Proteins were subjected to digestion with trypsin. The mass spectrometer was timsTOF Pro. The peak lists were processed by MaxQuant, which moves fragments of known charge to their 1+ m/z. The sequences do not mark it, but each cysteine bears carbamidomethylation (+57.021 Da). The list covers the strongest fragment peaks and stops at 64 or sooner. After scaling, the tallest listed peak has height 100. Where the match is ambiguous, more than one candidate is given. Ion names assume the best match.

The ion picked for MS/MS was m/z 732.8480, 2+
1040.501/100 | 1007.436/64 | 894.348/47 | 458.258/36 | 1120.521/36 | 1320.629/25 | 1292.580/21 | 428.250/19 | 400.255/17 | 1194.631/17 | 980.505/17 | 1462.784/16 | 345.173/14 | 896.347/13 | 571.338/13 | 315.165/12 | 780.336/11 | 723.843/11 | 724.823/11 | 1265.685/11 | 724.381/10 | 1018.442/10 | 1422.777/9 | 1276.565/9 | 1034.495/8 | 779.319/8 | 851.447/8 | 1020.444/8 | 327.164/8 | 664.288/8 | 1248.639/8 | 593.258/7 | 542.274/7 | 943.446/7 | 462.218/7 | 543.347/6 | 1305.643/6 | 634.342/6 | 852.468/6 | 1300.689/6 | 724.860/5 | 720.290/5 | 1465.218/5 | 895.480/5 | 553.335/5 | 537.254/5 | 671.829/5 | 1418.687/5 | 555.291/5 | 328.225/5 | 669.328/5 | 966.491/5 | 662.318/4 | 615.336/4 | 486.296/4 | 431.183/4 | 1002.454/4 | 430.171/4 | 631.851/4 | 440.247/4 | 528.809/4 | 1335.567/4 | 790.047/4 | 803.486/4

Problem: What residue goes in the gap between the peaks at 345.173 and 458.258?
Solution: Peak-to-peak difference 113.085; matches leucine or isoleucine (L/I), residue mass 113.084.

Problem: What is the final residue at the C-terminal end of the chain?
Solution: Lysine, K.

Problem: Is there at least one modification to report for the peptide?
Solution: Yes. Modification list: lactylation on K3.

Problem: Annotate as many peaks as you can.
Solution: 462.218 is y4, 593.258 is y5, 664.288 is y6, 779.319 is y7, 894.348 is y8, 1007.436 is y9, 1120.521 is y10, 1320.629 is y11, 345.173 is b3, 458.258 is b4, 571.338 is b5, 315.165 is y3-H2O, 327.164 is b3-H2O, 440.247 is b4-H2O, 553.335 is b5-H2O, 543.347 is a5, 723.843 is parent-H2O^2+

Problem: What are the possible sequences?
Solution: GSK[+72.0211]LLDDAMEADK
Conf.: fairly confident, 90%

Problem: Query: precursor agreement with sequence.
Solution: The calculated m/z is 732.8480, so the error is 0.0 ppm.

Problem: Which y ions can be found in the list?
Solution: y4, y5, y6, y7, y8, y9, y10 and y11.

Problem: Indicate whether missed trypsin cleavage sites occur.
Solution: None were missed.